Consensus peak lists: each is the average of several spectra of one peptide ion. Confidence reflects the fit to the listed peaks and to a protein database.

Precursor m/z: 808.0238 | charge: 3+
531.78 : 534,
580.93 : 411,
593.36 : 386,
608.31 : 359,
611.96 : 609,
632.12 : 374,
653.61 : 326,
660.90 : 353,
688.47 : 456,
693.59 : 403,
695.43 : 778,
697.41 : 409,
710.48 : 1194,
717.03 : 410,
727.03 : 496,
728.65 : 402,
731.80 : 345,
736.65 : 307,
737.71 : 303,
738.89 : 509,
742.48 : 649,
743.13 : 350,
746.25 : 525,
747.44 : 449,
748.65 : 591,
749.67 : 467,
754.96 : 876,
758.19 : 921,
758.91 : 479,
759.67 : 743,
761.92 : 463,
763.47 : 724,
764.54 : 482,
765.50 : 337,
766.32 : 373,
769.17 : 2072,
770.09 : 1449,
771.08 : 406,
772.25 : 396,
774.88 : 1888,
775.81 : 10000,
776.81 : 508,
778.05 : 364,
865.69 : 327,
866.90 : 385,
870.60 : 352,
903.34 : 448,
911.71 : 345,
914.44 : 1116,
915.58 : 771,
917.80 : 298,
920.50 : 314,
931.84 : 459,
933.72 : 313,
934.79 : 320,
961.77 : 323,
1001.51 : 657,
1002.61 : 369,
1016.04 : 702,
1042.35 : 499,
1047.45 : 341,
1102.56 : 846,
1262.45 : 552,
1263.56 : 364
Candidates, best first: {"KSVSHNLS(+79.97)NIC(+57.02)TSPC(+57.02)SEFFK": 0.65, "KS(+79.97)VSHNLSNIC(+57.02)TSPC(+57.02)SEFFK": 0.20, "KSVS(+79.97)HNLSNIC(+57.02)TSPC(+57.02)SEFFK": 0.15}
Positional isomers that this scan does not fully resolve.
Assigned peaks, assuming the first:
- 531.78: b10-H3PO4++
- 611.96: b11-H3PO4++
- 710.48: b18+++
- 754.96: b13++
- 766.32: b7
- 775.81: precursor-H3PO4+++
- 914.44: y7
- 915.58: y7 13C
- 1001.51: y8
- 1002.61: y8 13C
- 1016.04: b18-H3PO4++
- 1047.45: b9
- 1102.56: y9

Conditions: The sample was sourced from Plasmodium falciparum. Fragmentation type: CID. Fragments were measured at unit resolution, so match them within 0.5 m/z.